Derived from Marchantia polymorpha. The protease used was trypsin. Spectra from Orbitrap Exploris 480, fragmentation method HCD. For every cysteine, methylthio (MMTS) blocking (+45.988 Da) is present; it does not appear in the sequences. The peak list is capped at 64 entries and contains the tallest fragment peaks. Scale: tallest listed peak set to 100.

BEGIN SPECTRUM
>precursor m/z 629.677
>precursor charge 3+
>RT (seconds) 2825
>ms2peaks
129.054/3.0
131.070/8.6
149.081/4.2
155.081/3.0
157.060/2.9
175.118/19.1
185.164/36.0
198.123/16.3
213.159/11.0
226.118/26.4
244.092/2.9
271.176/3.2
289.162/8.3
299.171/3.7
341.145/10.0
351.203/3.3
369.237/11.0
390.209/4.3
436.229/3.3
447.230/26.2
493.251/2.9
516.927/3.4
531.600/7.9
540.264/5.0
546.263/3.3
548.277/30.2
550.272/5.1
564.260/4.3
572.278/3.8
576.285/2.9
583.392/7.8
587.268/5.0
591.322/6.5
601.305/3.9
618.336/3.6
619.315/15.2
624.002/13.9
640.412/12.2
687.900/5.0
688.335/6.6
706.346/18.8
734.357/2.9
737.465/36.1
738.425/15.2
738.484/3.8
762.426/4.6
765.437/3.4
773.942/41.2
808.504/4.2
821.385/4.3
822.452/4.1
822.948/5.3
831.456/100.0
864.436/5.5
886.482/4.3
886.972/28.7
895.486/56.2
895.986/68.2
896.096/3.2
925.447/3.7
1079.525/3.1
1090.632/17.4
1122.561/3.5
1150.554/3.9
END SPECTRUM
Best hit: PQDATQRPANAPGPVVIR, probability 99%
Mods: none
Elemental formula: C81H135N27O25
Theoretical neutral mass: 1886.0122 Da
Bond coverage: 11 of 17
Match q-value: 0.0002
Protein match: COP1-interacting protein 7 (AXG93_3544s1010, A0A176VPS5)
Position in protein: 1577-1594
Organism: Marchantia polymorpha
Termini: one end was not made by the enzyme
Order not shown by the fragments: Q6-R7, P8-N10, P14-I17
Peak identities: 831.456 y_16²⁺, 895.986 y_17²⁺ iso1, 895.486 y_17²⁺, 773.942 y_15²⁺, 737.465 y_7, 185.164 int VI-CO, 886.972 y_17-NH3²⁺, 226.118 b_2, 175.118 y_1, 1090.632 y_11, 198.123 a_2, 738.425 y_14²⁺, 624.002 precursor-NH3³⁺, 640.412 y_6, 369.237 y_7²⁺, 213.159 int VI, 341.145 b_3, 583.392 y_5, 822.948 y_16-NH3²⁺, 540.264 b_10²⁺, 687.900 y_13²⁺, 886.482 y_17-H2O²⁺, 808.504 y_8, 822.452 y_16-H2O²⁺, 1150.554 b_11, 1122.561 a_11, 351.203 int PGPV, 271.176 y_2-NH3, 1079.525 b_10, 155.081 int PG, 244.092 int QD